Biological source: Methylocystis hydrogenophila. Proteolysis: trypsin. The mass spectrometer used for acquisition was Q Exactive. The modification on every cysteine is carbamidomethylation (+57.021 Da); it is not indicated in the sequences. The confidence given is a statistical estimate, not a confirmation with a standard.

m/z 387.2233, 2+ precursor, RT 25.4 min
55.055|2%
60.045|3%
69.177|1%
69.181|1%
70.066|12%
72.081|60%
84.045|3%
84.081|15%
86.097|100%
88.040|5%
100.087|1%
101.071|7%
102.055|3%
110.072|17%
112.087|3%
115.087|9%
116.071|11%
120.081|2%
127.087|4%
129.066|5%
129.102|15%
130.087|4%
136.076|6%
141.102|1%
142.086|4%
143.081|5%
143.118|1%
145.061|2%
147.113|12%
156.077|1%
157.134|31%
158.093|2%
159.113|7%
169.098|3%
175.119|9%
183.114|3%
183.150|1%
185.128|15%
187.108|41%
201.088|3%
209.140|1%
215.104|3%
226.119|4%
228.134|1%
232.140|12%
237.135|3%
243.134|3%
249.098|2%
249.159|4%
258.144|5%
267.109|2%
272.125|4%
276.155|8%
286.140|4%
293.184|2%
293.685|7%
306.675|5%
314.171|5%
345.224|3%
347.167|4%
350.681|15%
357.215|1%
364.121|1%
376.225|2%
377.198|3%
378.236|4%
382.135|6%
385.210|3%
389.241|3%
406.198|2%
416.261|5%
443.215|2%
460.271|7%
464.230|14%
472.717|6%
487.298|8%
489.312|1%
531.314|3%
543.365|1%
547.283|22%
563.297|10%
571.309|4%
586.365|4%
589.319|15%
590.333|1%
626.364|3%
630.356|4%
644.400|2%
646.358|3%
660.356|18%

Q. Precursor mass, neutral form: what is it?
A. The expression (m/z − 1.00728) × 2 evaluates to 772.432 Da.

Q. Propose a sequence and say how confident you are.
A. LAEALEK - good

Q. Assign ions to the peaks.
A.
immonium L/I 86.10
a2 157.13
y6 660.36
y5 589.32
y1-H2O 129.10
b2 185.13
immonium K-NH3 84.08
y1 147.11
y2 276.16
y2-H2O 258.14
b3 314.17
y1-NH3 130.09
internal AEA 272.13
y5-H2O 571.31
b4 385.21
immonium E 102.06
immonium E-H2O 84.05
y3 389.24
internal EALE 443.22
a4 357.22

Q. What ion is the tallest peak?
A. m/z 86.097: immonium L/I, the immonium ion of leucine or isoleucine.